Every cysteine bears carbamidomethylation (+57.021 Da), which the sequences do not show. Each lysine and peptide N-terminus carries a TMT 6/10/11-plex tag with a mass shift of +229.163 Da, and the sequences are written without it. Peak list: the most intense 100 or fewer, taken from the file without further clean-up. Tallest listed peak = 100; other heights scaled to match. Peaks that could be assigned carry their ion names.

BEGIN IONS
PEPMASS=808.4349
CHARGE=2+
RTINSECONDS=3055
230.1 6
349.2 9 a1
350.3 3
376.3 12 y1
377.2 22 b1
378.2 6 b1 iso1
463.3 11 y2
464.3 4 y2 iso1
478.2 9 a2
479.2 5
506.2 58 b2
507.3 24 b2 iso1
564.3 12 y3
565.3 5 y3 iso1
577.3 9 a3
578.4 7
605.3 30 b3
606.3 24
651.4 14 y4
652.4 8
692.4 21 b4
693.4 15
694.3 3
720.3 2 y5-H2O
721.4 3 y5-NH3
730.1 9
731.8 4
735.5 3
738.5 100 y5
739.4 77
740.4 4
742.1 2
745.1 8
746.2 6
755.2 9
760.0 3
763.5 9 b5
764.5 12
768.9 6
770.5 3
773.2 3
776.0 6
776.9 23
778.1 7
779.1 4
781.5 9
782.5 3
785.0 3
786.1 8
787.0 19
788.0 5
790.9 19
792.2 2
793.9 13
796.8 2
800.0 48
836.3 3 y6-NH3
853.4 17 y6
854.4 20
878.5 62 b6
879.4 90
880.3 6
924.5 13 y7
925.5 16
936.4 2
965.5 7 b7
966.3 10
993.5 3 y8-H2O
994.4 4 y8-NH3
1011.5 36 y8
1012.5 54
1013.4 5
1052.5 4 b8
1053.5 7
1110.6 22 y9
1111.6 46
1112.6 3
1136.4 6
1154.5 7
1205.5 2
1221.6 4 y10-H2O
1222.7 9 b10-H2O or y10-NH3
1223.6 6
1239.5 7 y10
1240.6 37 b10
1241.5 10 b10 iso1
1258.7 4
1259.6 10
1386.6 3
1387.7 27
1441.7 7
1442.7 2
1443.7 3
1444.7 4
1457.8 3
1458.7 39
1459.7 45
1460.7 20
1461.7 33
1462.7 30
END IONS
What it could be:
1) FEVSADSSTSK (0.99)
Mods: only the fixed ones; Theoretical neutral mass: 1614.8507 Da; Cleavages seen: 10 of 10; Source protein: Breast cancer type 1 susceptibility protein (BRCA1, P38398); Position in protein: 1477-1487; Protein's organism: Homo sapiens; Precursor neutral mass: 1614.855 Da

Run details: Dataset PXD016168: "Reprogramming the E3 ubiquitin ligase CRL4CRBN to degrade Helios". The sample comes from Homo sapiens. Sample details: run type: fraction series; strain: Jurkat; material: cells; health: T-cell acute lymphoblastic leukemia cell line; time: 4 hours; tmt channels: vehicle (DMSO) x3, ALV1 1 µM, ALV2 1 µM; fraction: 2. Digestion of the proteins employed trypsin. Data were collected with CID fragmentation on Orbitrap Fusion Lumos. The fragment scans are low resolution (about ±0.5 m/z).